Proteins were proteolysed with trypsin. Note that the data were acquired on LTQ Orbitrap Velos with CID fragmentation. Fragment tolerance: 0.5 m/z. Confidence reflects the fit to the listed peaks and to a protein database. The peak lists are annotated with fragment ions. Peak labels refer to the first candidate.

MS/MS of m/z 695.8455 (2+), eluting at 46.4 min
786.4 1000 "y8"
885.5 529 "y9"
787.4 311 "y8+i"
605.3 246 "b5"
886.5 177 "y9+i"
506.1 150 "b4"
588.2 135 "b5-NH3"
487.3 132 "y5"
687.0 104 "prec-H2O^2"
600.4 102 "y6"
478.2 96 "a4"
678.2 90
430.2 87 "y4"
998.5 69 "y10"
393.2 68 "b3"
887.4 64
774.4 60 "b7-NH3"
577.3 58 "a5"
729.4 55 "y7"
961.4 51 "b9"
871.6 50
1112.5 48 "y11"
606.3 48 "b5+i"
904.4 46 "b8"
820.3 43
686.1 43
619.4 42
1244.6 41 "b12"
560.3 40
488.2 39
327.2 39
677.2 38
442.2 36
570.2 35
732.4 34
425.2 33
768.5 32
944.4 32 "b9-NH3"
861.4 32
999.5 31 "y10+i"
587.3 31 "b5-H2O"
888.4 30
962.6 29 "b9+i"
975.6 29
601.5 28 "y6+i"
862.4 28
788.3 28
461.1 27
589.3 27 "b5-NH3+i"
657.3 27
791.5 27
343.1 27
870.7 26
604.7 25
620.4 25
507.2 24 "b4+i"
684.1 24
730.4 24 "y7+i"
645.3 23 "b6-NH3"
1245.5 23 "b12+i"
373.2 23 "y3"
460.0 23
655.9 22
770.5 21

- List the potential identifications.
  * YDNLVGELGGPEK (confident)

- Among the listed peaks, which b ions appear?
  b3, b4, b5, b8, b9 and b12.

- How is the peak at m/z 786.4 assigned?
  At m/z 786.4: y8, corresponding to the last 8 residues (GELGGPEK), charge 1+.

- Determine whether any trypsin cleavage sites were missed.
  Zero missed sites.

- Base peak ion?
  The ion y8 accounts for m/z 786.4: the last 8 residues (GELGGPEK), charge 1+.